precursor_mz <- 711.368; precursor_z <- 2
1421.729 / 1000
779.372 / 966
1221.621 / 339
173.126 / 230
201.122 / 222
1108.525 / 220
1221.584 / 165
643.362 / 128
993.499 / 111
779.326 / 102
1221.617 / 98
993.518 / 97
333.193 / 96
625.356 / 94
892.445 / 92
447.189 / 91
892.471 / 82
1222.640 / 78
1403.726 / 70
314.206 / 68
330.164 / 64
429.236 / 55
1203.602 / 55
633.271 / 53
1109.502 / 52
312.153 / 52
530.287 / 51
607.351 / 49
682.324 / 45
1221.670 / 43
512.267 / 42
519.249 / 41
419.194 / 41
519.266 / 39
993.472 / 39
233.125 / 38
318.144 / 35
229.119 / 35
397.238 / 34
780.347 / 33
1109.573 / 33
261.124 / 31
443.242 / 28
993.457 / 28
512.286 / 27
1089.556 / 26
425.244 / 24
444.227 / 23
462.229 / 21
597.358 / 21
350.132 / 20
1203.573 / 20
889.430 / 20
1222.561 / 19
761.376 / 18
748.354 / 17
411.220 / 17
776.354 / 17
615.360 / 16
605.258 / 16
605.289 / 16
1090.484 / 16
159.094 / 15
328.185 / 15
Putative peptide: TVLDTLPYGEWK
How sure: 0.99
Modifications: none; Formula: C67H100N14O20; Matched intensity: 72%; Measured neutral mass: 1420.721 Da; Stretches of unproven order: T1-V2, W11-K12
Interpreted peaks:
1421.729 / 1000 p
779.372 / 966 y6
1221.621 / 339 n/a
173.126 / 230 a2
201.122 / 222 b2
1108.525 / 220 y9
1221.584 / 165 n/a
643.362 / 128 b6
993.499 / 111 y8
779.326 / 102 n/a
1221.617 / 98 y10
993.518 / 97 n/a
333.193 / 96 y2
625.356 / 94 b6-H2O
892.445 / 92 y7
447.189 / 91 int PYGE
892.471 / 82 n/a
1222.640 / 78 n/a
1403.726 / 70 n/a
314.206 / 68 b3
330.164 / 64 int LDT
429.236 / 55 b4
1203.602 / 55 y10-H2O
633.271 / 53 n/a
1109.502 / 52 n/a
312.153 / 52 int LDT-H2O
530.287 / 51 b5
607.351 / 49 n/a
682.324 / 45 y5
1221.670 / 43 n/a
512.267 / 42 b5-H2O
519.249 / 41 y4
419.194 / 41 n/a
519.266 / 39 n/a
993.472 / 39 n/a
233.125 / 38 int PY-CO
318.144 / 35 int PYG
229.119 / 35 int LD
397.238 / 34 n/a
780.347 / 33 n/a
1109.573 / 33 n/a
261.124 / 31 int PY
443.242 / 28 n/a
993.457 / 28 n/a
512.286 / 27 n/a
1089.556 / 26 b10
425.244 / 24 n/a
444.227 / 23 y3-H2O
462.229 / 21 y3
597.358 / 21 n/a
350.132 / 20 int YGE
1203.573 / 20 n/a
889.430 / 20 n/a
1222.561 / 19 n/a
761.376 / 18 y6-H2O
748.354 / 17 n/a
411.220 / 17 b4-H2O
776.354 / 17 n/a
615.360 / 16 n/a
605.258 / 16 n/a
605.289 / 16 n/a
1090.484 / 16 n/a
159.094 / 15 imm W
328.185 / 15 int VLD

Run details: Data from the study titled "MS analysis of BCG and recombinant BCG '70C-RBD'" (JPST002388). Recorded for this sample: organism: Mycobacterium bovis BCG; medium: Sauton medium; extract: SDS-PAGE gel band, in-gel trypsin digest. Digestion enzyme: trypsin. The instrument in this experiment was TripleTOF 5600.